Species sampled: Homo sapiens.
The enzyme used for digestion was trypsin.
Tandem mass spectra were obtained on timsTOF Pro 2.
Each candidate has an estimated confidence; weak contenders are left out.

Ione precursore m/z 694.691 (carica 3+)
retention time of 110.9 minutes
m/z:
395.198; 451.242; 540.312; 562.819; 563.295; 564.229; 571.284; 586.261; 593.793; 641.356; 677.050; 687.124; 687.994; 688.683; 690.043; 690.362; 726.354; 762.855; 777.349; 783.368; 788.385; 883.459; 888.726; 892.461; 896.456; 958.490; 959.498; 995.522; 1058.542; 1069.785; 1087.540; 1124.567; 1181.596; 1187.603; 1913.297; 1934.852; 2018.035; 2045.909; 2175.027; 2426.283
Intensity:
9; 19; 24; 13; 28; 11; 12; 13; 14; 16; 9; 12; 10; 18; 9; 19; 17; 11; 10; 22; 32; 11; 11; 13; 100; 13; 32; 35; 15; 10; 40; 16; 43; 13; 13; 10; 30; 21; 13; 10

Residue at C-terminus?
L/I, that is, leucine or isoleucine.

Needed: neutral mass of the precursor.
Applying (m/z − 1.00728) × 3 yields 2081.051 Da.

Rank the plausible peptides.
VIHDNFGIVEGLM(+15.99)TTVHAI
Confidence: 99%

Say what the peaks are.
b8 896.456 | b11 1181.596 | y10 1087.540 | b9 995.522 | y7 788.385 | y5 540.312 | b7 783.368 | y8²⁺ 451.242 | precursor-H2O³⁺ 688.683 | b6 726.354 | y6 641.356 | b10 1124.567 | y9 958.490 | y8-H2O 883.459